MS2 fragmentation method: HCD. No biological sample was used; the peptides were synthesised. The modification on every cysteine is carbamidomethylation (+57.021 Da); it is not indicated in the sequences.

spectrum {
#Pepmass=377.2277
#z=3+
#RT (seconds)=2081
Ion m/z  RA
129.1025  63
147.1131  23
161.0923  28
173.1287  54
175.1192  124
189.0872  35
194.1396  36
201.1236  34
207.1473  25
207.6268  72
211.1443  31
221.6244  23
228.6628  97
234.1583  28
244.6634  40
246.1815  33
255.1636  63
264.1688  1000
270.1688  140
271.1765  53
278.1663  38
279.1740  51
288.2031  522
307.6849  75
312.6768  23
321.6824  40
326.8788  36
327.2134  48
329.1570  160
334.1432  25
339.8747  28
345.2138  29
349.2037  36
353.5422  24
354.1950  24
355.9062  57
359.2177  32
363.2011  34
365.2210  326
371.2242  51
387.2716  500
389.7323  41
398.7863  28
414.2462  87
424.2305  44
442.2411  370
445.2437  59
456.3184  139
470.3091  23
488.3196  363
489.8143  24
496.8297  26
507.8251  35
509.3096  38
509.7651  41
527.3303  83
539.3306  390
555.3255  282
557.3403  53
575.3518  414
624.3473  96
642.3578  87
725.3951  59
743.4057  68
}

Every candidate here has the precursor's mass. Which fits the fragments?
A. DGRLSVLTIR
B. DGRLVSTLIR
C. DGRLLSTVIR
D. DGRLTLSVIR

C fits best. How many b and y ions does each candidate match? 6 for A, 6 for B, 16 for C and 9 for D.

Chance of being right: 99%
Labelled peaks:
175.1192 → y1 +R
288.2031 → y2 +I
387.2716 → y3 +V
194.1396 → y3 2+
488.3196 → y4 +T
244.6634 → y4 2+
575.3518 → y5 +S
507.8251 → y9 2+
329.1570 → b3 +DGR
442.2411 → b4 +L
221.6244 → b4 2+
555.3255 → b5 +L
278.1663 → b5 2+
642.3578 → b6 +S
321.6824 → b6 2+
743.4057 → b7 +T
271.1765 → y2-NH3
470.3091 → y4-H2O
557.3403 → y5-H2O
279.1740 → y5-H2O 2+
424.2305 → b4-H2O
624.3473 → b6-H2O
312.6768 → b6-H2O 2+
725.3951 → b7-H2O
363.2011 → b7-H2O 2+
414.2462 → a4
527.3303 → a5
371.2242 → parent-H2O 3+
161.0923 → int ST-CO
173.1287 → int LS-CO
189.0872 → int ST
201.1236 → int LS
327.2134 → int GRL